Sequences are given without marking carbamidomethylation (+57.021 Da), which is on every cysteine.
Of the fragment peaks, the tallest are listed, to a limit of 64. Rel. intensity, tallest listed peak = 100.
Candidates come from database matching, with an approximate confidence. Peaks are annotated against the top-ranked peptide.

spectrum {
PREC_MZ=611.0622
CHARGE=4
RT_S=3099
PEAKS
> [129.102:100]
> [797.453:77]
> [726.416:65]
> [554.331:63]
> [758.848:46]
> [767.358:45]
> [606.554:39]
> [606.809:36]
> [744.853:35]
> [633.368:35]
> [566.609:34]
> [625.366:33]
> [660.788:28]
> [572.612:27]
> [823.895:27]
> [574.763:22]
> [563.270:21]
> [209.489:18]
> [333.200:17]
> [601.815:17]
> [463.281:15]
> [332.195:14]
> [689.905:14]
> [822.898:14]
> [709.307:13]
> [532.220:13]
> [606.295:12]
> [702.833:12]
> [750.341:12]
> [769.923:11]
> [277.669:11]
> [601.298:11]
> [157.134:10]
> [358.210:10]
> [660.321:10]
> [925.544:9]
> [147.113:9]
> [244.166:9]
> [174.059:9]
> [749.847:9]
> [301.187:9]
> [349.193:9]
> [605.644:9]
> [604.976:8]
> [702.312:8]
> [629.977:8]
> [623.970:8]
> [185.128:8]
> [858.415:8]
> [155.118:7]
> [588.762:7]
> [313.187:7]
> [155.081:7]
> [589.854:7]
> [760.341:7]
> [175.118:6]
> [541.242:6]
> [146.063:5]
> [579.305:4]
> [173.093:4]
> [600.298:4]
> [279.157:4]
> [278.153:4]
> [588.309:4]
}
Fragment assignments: y1 (147.113), y2 (244.166), y3 (301.187), y4 (358.210), y6 (554.331), y6^2 (277.669), y7 (625.366), y7^2 (313.187), y8 (726.416), y9 (797.453), y10 (925.544), y10^2 (463.281), y13^2 (589.854), y14^2 (633.368), y15^2 (689.905), y16^2 (769.923), b1 (174.059), b4 (532.220), b5 (660.321), b9^2 (588.762), b11^2 (660.788), b12^2 (709.307), b13^2 (758.848), b14^2 (822.898), b15^2 (858.415), b15^3 (572.612), b16^3 (606.295), b17^3 (629.977), y1-H2O (129.102), b13-H2O^2 (749.847), b13-NH3^2 (750.341), a1 (146.063), parent-H2O^4 (606.554), parent-NH3^4 (606.809), GP internal (155.081), AT internal (173.093)
Best match: [Acetyl]-MDRSKENCISGPVKATAPVGGPK (confidence 99%)
Calculated monoisotopic mass: 2440.2203 Da | Intensity explained: 68% | Bonds covered: 18 of 22 | Protein match: Aurora kinase A (AURKA, O14965) | Taxon: Homo sapiens | Precursor neutral mass: 2440.220 Da | Order not fixed by the main ion series: D2-S4, E6-N7, P18-V19

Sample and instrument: Source organism: Homo sapiens. Experimental condition: material: cultured breast cancer cells. Protein cleavage by trypsin. Frag. method: HCD.